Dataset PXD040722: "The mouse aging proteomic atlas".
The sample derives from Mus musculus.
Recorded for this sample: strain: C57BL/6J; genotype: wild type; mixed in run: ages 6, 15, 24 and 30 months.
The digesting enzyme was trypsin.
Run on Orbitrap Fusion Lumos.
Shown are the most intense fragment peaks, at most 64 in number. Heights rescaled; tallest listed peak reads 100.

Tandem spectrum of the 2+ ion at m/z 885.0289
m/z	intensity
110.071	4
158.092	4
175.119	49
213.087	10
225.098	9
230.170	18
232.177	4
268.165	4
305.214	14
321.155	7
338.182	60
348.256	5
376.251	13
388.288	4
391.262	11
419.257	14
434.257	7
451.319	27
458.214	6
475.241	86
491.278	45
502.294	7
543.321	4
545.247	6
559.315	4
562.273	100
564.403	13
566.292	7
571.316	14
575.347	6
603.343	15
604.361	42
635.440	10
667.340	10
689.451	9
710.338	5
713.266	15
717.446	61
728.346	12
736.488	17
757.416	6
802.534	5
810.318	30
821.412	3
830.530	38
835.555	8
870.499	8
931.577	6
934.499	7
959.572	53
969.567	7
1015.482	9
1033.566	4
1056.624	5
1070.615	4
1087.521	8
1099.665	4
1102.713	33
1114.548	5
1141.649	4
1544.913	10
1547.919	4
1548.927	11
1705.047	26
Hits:
1. [+304.2071]-NM[+15.9949]TPGIVTALK[+304.2071]: confident
PTMs: a TMTpro tag on the N-terminus, oxidation on M2 and a TMTpro tag on K11 | Mass error: +1.1 ppm | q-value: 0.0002 | Species: Mus musculus
Labelled peaks: y8+ 1102.713, y1+ 451.319, y4+ 736.488, b3-CH4SO+ 603.343, b1+ 419.257, whole tag 305.214, y2+ 564.403, a1+ 391.262, y3+ 635.440, b3+ 667.340, b6-CH4SO+ 870.499, y5+ 835.555, b2-CH4SO+ 502.294, b7-CH4SO+ 969.567, b6+ 934.499, b2+ 566.292, b5-CH4SO+ 757.416, b9-CH4SO+ 1141.649, b7+ 1033.566, b8-CH4SO+ 1070.615, b5+ 821.412